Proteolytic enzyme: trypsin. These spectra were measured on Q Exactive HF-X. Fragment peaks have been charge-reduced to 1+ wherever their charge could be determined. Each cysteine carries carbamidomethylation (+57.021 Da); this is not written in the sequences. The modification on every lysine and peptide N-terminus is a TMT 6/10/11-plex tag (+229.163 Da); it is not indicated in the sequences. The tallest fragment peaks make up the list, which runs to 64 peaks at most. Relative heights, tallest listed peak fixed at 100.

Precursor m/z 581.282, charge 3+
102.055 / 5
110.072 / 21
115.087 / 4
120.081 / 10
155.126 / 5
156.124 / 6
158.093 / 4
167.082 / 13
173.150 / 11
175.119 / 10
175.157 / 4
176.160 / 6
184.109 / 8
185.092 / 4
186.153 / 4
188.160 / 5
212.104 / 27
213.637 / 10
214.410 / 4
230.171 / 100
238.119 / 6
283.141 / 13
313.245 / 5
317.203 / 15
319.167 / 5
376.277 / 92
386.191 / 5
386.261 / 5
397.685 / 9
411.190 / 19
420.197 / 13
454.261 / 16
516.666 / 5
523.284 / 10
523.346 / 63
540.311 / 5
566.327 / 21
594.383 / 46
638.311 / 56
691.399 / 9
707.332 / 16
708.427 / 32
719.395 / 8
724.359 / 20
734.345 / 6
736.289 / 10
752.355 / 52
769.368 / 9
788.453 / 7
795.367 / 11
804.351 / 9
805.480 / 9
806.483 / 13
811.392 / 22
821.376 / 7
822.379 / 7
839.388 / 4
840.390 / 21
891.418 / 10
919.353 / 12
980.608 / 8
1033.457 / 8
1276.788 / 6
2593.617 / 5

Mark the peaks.
376.277: y1+ +K | 523.346: y2+ +F | 594.383: y3+ +A | 708.427: y4+ +N | 805.480: y5+ +P | 317.203: b1+ +S | 454.261: b2+ +H | 736.289: b4+ +S[Phospho]D | 691.399: y4-NH3+ | 788.453: y5-NH3+ | 523.284: b3-H3PO4+ | 638.311: b4-H3PO4+ | 752.355: b5-H3PO4+ | 839.388: b6-H3PO4+ | 919.353: b6-H2O+ | 420.197: b6-H3PO4++ | 167.082: int(SP-H2O) | 184.109: int(PN-CO) | 185.092: int(SP) | 212.104: int(PN) | 283.141: int(PNA) | 110.072: immonium H | 120.081: immonium F | 230.171: whole tag

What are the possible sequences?
SHS[Phospho]DNSPNAFK
How sure: high, 98%